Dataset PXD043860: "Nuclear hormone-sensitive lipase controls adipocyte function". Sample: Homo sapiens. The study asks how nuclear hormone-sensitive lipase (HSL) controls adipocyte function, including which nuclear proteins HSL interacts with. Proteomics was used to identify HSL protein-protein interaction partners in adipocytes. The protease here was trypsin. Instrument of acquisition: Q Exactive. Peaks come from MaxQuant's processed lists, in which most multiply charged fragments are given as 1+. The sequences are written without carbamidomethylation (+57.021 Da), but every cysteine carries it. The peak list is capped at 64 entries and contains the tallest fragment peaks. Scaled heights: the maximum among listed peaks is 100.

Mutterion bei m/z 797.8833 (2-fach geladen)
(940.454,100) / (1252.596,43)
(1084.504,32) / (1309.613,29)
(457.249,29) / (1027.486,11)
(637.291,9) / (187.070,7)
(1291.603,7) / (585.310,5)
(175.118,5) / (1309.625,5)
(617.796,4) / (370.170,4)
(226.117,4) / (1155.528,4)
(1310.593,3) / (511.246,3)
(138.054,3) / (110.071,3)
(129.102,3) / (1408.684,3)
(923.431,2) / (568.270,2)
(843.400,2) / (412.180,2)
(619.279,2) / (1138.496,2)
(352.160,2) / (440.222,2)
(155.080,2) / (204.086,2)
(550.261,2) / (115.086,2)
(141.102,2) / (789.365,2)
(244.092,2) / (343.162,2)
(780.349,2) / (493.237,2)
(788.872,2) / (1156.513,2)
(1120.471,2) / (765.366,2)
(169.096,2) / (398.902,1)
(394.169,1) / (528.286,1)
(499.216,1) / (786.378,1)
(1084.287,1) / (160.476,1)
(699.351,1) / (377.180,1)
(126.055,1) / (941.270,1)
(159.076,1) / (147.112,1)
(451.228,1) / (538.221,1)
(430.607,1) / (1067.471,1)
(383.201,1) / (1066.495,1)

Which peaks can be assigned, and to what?
y10 at 940.45; y14 at 1252.60; y12 at 1084.50; y4 at 457.25; y11 at 1027.49; b8-H2O at 637.29; b2 at 187.07; y15-H2O at 1291.60; y6 at 585.31; y1 at 175.12; y15 at 1309.63; y14-H2O 2+ at 617.80; GPA internal at 226.12; y13 at 1155.53; b6 at 511.25; y16 at 1408.68; y10-NH3 at 923.43; b7 at 568.27; y9 at 843.40; b14 at 1138.50; y4-NH3 at 440.22; GP internal at 155.08; b7-H2O at 550.26; PA-CO internal at 141.10; precursor-NH3 2+ at 789.37; b4 at 343.16; b6-H2O at 493.24; precursor-H2O 2+ at 788.87; PA internal at 169.10; y5 at 528.29; y8 at 786.38; y7 at 699.35; a2 at 159.08; b13 at 1067.47; y12-H2O at 1066.50

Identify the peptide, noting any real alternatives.
GEVGPAGSPGSNGAPGQR, 0.99

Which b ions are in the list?
b2, b4, b6, b7, b13 and b14.

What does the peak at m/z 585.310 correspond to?
The peak at m/z 585.310 comes from y6, that is, the last 6 residues (GAPGQR), charge 1+.

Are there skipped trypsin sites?
None present.